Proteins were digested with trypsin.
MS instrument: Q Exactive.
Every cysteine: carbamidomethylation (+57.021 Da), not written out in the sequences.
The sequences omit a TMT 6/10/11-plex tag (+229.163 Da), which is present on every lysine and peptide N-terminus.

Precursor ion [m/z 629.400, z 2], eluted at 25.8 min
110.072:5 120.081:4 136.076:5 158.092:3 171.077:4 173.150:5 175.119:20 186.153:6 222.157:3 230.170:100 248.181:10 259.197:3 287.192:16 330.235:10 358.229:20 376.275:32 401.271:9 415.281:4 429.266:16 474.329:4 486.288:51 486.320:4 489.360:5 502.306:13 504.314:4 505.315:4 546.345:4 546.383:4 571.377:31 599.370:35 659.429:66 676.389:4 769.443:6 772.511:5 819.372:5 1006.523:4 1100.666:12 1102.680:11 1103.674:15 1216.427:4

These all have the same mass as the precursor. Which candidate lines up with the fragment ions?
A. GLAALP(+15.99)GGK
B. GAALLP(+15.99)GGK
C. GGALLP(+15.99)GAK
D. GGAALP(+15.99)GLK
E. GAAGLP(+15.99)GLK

E fits best. Matched b and y fragment ions: 2 for A, 4 for B, 2 for C, 9 for D and 11 for E.

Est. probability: 0.90
Assignments: 171.077 [P(+15.99)G internal] | 230.170 [intact tag] | 259.197 [a1] | 287.192 [b1] | 330.235 [a2] | 358.229 [b2] | 376.275 [y1] | 401.271 [a3] | 429.266 [b3] | 486.288 [b4] | 489.360 [y2] | 546.383 [y3] | 571.377 [a5] | 599.370 [b5] | 659.429 [y4] | 769.443 [b7] | 772.511 [y5]